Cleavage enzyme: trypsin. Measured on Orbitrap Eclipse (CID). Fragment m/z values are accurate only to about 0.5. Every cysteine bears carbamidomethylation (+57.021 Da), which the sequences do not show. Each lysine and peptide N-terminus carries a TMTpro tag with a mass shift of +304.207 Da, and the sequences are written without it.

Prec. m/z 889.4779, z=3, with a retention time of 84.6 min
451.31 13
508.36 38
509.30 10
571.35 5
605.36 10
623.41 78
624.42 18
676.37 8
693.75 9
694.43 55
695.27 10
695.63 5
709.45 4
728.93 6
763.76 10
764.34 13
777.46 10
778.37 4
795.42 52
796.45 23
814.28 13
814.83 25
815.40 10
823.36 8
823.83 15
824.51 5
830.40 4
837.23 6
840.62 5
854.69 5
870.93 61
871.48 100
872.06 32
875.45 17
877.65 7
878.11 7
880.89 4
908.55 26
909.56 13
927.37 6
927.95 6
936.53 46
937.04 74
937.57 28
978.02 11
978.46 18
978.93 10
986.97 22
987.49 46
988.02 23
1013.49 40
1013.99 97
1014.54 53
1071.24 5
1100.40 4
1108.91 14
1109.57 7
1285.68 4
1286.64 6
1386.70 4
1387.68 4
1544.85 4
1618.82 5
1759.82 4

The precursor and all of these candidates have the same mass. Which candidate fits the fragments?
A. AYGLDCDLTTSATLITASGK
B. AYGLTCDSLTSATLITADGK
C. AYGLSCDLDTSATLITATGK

Selected: B, AYGLTCDSLTSATLITADGK.

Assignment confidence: almost certain
Peak annotations: 623.41 = y3 | 870.93 = b14-18(2+) | 694.43 = y4 | 795.42 = y5 | 936.53 = b15(2+) | 987.49 = b16(2+) | 1013.49 = b17-18(2+) | 508.36 = y2 | 908.55 = y6 | 796.45 = y5 iso1 | 624.42 = y3 iso1 | 823.83 = b13(2+) | 1108.91 = b19(2+) | 451.31 = y1 | 909.56 = y6 iso1 | 764.34 = b12-18(2+) or b12-17(2+) | 978.02 = b16-18(2+) | 605.36 = y3-18 | 777.46 = y5-18 | 509.30 = y2 iso1 | 695.27 = y4 iso1 | 693.75 = b10(2+) | 676.37 = y4-18 | 1071.24 = b18-18(2+) | 778.37 = y5-18 iso1 | 1386.70 = b10 | 1285.68 = b9 | 1544.85 = b12 | 1387.68 = b10 iso1 | 709.45 = b4